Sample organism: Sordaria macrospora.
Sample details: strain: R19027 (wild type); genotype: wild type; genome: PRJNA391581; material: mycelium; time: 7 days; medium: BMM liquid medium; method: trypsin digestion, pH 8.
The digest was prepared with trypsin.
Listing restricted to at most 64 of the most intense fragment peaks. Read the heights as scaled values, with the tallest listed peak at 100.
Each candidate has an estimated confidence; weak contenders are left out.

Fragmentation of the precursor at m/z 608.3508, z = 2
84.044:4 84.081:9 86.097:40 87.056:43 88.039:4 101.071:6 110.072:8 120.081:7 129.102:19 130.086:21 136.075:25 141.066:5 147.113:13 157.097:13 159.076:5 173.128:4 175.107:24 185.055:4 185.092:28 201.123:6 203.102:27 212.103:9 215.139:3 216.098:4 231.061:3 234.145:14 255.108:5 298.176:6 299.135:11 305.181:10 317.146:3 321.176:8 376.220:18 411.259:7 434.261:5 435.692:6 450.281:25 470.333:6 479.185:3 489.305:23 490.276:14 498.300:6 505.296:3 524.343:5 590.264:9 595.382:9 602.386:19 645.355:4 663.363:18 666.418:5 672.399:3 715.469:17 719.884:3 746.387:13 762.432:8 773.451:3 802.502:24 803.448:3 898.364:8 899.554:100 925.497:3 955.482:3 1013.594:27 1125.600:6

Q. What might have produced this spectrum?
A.
  TTNPSLILAASK [near certain, 99%]

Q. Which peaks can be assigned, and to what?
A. 147.113 (y1), 234.145 (y2), 305.181 (y3), 376.220 (y4), 489.305 (y5), 602.386 (y6), 715.469 (y7), 802.502 (y8), 899.554 (y9), 450.281 (y9++), 1013.594 (y10), 203.102 (b2), 317.146 (b3), 129.102 (y1-H2O), 130.086 (y1-NH3), 498.300 (y10-H2O++), 185.092 (b2-H2O), 299.135 (b3-H2O), 175.107 (a2), 141.066 (internal AS-H2O), 159.076 (internal AS), 173.128 (internal SL-CO), 201.123 (internal SL), 212.103 (internal NP), 216.098 (internal TN), 298.176 (internal PSL), 411.259 (internal PSLI), 524.343 (internal PSLIL), 595.382 (internal PSLILA), 84.081 (imm(K-NH3)), 86.097 (imm(L/I)), 87.056 (imm(N))